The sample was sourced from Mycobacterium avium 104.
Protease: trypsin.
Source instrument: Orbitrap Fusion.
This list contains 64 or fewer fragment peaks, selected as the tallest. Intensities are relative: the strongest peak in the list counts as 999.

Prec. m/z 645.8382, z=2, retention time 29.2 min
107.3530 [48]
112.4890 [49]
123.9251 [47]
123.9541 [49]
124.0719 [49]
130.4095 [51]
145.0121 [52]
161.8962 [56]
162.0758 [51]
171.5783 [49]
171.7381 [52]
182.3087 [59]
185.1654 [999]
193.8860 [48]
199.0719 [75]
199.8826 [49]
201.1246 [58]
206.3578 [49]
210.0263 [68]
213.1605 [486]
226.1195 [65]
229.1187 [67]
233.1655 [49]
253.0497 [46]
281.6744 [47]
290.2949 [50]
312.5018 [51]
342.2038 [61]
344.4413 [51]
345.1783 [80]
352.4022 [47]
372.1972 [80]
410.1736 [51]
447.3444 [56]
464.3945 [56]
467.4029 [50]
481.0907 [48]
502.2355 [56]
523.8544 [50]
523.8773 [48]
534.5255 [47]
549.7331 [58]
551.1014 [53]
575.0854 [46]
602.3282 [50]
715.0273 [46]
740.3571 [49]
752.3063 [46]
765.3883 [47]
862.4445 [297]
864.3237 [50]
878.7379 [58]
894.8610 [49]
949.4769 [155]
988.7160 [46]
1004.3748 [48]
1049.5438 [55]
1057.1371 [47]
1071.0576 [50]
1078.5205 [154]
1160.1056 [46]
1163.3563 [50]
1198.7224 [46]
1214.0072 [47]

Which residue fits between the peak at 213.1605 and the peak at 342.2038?
The spacing of 129.0433 matches glutamate (E), whose residue mass is 129.0426.

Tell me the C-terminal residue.
T, threonine.

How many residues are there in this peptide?
Length: 11 residues.

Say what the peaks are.
a2 185.17
b2 213.16
y7 862.44
y8 949.48
y9 1078.52
y3 345.18
VE internal 229.12
PQ internal 226.12
b3 342.20
VE-CO internal 201.12
y5 602.33
y6 765.39

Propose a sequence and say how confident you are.
  LVESPYRTPQT 0.98